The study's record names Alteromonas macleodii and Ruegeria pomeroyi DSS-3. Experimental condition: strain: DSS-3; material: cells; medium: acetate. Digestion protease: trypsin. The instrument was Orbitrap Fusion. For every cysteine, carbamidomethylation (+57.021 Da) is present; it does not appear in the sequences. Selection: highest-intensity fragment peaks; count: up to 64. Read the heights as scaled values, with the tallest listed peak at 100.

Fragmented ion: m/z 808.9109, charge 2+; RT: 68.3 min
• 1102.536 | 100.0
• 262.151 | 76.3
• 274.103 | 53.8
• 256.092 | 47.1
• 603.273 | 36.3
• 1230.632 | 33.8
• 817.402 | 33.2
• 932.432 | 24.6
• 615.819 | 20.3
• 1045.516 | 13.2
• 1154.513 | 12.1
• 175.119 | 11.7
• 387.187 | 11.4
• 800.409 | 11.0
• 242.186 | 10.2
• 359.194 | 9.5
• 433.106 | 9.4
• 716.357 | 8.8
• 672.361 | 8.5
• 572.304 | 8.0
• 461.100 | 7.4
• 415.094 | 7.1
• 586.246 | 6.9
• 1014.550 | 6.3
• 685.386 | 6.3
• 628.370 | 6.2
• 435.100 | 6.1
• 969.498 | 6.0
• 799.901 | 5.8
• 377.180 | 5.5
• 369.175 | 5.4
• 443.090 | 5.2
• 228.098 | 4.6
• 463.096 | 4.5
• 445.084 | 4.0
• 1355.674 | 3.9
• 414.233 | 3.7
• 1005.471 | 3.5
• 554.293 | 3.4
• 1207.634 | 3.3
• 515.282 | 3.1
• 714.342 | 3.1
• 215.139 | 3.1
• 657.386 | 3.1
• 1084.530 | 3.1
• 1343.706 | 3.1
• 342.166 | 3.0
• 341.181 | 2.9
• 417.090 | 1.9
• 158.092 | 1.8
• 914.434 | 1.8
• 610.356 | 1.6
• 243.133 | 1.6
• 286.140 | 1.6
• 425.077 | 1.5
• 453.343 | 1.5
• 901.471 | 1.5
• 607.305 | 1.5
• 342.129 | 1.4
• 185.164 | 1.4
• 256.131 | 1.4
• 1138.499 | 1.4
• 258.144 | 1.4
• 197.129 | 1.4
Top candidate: GSEIKGLDTLPEDSR
Estimated probability: 0.99
Modified residues: none; Elemental formula: C67H113N19O27; Intensity explained: 85%; Bonds covered: 11 of 14; Source protein: Phosphoribosylamine--glycine ligase (purD, Q5LTR8); Neutral mass: 1615.807 Da
Explained peaks: 175.12 is y1 | 262.15 is y2 | 377.18 is y3 | 603.27 is y5 | 716.36 is y6 | 817.40 is y7 | 932.43 is y8 | 1045.52 is y9 | 1102.54 is y10 | 1230.63 is y11 | 615.82 is y11(2+) | 1343.71 is y12 | 672.36 is y12(2+) | 274.10 is b3 | 387.19 is b4 | 515.28 is b5 | 572.30 is b6 | 685.39 is b7 | 800.41 is b8 | 1014.55 is b10 | 1355.67 is b13 | 158.09 is y1-17 | 586.25 is y5-17 | 1084.53 is y10-18 | 607.31 is y11-17(2+) | 256.09 is b3-18 | 369.18 is b4-18 | 554.29 is b6-18 | 359.19 is a4 | 799.90 is prec-18(2+) | 197.13 is TL-18 internal | 215.14 is TL internal | 242.19 is IK internal | 243.13 is EI internal | 286.14 is GLD internal | 342.13 is PED internal | 414.23 is KGLD internal